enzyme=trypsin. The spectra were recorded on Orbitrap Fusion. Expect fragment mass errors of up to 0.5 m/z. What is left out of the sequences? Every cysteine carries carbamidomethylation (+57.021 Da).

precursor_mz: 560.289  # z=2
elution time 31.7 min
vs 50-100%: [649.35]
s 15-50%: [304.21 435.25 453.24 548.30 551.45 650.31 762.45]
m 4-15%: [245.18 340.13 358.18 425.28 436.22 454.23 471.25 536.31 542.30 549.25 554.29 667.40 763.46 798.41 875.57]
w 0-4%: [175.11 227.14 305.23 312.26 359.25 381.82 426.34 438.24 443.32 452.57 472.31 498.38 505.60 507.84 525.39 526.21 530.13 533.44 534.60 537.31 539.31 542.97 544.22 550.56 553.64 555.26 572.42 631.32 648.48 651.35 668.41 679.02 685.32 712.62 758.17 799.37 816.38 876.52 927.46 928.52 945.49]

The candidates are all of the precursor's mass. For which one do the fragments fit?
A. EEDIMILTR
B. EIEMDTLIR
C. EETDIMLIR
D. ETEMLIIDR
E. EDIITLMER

Choice E, EDIITLMER.

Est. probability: 0.99
Assignments: [(649.35, "y5"), (435.25, "y3"), (551.45, "prec-H2O++"), (453.24, "b4-H2O"), (650.31, "y5 M+1"), (548.30, "y4"), (762.45, "y6"), (304.21, "y2"), (471.25, "b4"), (667.40, "b6-H2O"), (798.41, "b7-H2O"), (763.46, "y6 M+1"), (358.18, "b3"), (554.29, "b5-H2O"), (436.22, "y3 M+1"), (875.57, "y7"), (549.25, "y4 M+1"), (340.13, "b3-H2O"), (454.23, "b4-H2O M+1"), (245.18, "b2"), (685.32, "b6"), (927.46, "b8-H2O"), (175.11, "y1"), (799.37, "b7-H2O M+1"), (816.38, "b7"), (381.82, "y6++"), (472.31, "b4 M+1"), (359.25, "b3 M+1"), (928.52, "b8-H2O M+1"), (555.26, "b5-H2O M+1"), (876.52, "y7 M+1")]